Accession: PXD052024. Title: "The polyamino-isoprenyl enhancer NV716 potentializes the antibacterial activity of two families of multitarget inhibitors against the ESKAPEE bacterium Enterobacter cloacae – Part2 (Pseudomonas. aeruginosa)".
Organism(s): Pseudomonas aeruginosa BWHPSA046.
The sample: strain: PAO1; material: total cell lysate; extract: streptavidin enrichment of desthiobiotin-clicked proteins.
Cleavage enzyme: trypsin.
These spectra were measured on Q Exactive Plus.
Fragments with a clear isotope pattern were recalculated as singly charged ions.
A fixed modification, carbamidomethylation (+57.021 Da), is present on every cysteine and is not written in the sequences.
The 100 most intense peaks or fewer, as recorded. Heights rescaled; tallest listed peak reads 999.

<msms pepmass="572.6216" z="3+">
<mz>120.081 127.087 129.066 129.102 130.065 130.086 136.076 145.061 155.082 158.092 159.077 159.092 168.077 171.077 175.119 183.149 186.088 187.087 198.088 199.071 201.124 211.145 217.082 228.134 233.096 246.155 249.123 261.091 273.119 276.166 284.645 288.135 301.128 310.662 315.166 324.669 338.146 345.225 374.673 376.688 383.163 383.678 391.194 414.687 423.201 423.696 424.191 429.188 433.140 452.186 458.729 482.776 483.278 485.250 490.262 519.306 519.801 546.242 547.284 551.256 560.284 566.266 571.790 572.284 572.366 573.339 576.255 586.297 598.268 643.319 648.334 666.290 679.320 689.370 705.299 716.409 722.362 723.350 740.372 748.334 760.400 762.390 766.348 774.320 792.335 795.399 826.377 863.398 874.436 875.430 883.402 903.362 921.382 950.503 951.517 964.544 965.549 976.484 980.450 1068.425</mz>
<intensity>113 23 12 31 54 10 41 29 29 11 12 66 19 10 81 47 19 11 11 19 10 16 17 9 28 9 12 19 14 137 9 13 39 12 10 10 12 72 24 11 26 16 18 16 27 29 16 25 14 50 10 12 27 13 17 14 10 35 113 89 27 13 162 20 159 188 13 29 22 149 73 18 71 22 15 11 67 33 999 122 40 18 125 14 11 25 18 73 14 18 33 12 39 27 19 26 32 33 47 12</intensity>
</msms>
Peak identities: imm(F) = 120.081 | int PG-28 = 127.087 | imm(Y) = 136.076 | int PG = 155.082 | y_1-17 = 158.092 | int GT = 159.077 | y_1 = 175.119 | int PL-28 = 183.149 | int PL = 211.145 | int VQ = 228.134 | int TF = 249.123 | y_4-18^2 = 284.645 | int VQS = 315.166 | b_3 = 338.146 | b_7-18^2 = 374.673 | b_7^2 = 383.678 | b_8-18^2 = 423.201 | b_8-17^2 = 423.696 | a_4 = 424.191 | b_4 = 452.186 | y_3 = 485.250 | b_5 = 551.256 | y_4 = 586.297 | y_5 = 643.319 | b_6 = 679.320 | y_6-18 = 722.362 | y_6-17 = 723.350 | y_6 = 740.372 | b_7-18 = 748.334 | b_7 = 766.348 | b_8 = 863.398 | y_8 = 950.503 | b_9 = 976.484
Rank 1: AEHNVQSPLPGTFYR
Confidence in the match: 99%
PTMs: none | Precursor error: +0.1 ppm | Bonds covered: 11 of 14 | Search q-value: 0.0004 | Neutral mass: 1714.843 Da | Residues the ladder does not order: A1-H3, F13-Y14